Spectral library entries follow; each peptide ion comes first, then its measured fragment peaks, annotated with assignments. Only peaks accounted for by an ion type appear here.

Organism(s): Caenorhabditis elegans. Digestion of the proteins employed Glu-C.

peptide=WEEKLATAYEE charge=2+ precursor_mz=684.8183
(440.1580,10) "y3"
(573.2640,2) "b4"
(602.2850,3) "b10-H2O(2+)"
(675.8130,8) "precursor-H2O(2+)"
(739.3850,1) "b6-H2O"
(757.3880,11) "b6"
(858.4390,5) "b7"
(906.4650,5) "y8-H2O"
(911.4740,3) "b8-H2O"
(924.4680,3) "y8"
(929.4690,25) "b8"
(1035.4960,2) "y9-H2O"
(1053.5240,4) "y9"
(1064.5310,4) "a9"
(1092.5291,34) "b9"
(1182.5490,4) "y10"
(1193.5840,6) "a10"
(1204.5670,15) "b10-NH3"
(1221.5750,37) "b10"
(1368.6281,100) "precursor"
Certainty: firm

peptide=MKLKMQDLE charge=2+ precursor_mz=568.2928
(559.7790,11) "precursor-NH3(2+)"
(635.2620,6) "y5"
(760.4200,20) "b6"
(763.3720,28) "y6"
(859.4250,11) "y7-NH3"
(875.4500,26) "b7"
(876.4540,100) "y7"
(988.5340,74) "b8"
(1004.5480,42) "y8"
Certainty: firm